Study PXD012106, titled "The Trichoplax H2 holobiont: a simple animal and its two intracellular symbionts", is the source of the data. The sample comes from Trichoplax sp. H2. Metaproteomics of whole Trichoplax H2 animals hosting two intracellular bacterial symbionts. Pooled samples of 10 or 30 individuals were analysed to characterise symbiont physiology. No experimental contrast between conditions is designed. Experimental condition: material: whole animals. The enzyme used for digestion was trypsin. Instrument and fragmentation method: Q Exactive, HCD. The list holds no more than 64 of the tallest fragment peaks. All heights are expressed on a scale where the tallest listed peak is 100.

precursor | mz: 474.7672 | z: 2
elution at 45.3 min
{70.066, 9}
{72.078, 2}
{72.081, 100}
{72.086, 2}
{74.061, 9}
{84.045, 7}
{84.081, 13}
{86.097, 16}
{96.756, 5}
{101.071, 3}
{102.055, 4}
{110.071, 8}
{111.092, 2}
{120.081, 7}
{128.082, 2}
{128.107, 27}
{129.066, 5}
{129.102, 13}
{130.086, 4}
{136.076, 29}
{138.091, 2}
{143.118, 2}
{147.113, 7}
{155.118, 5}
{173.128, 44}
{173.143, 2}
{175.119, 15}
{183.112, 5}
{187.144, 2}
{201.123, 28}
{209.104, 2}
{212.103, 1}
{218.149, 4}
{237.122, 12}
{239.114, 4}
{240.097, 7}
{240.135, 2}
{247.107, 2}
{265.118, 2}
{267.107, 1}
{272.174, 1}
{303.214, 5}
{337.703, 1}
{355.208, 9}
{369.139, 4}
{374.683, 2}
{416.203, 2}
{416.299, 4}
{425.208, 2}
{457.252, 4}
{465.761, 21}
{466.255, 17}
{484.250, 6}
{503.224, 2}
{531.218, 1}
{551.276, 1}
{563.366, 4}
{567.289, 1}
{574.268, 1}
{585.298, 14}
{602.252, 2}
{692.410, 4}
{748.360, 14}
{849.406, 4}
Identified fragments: 84.05 [immonium E-H2O] | 84.08 [immonium K-NH3] | 86.10 [immonium L/I] | 101.07 [a1] | 102.06 [immonium E] | 120.08 [immonium F] | 175.12 [y1] | 239.11 [b2-H2O] | 240.10 [b2-NH3] | 303.21 [y2] | 337.70 [y5-H2O^2+] | 369.14 [b3-NH3] | 416.30 [y3] | 465.76 [parent-H2O^2+] | 466.26 [parent-NH3^2+] | 563.37 [y4] | 692.41 [y5]
Peptide: QQEFIKR
ID confidence: 99%
Other contenders: none
PTMs: none
Molecular formula: C42H69N13O12
Precursor mass error: +1.0 ppm
Explained intensity: 25%
Bond coverage: 5 of 6
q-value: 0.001
Precursor neutral mass: 947.520 Da
Order taken from the database: none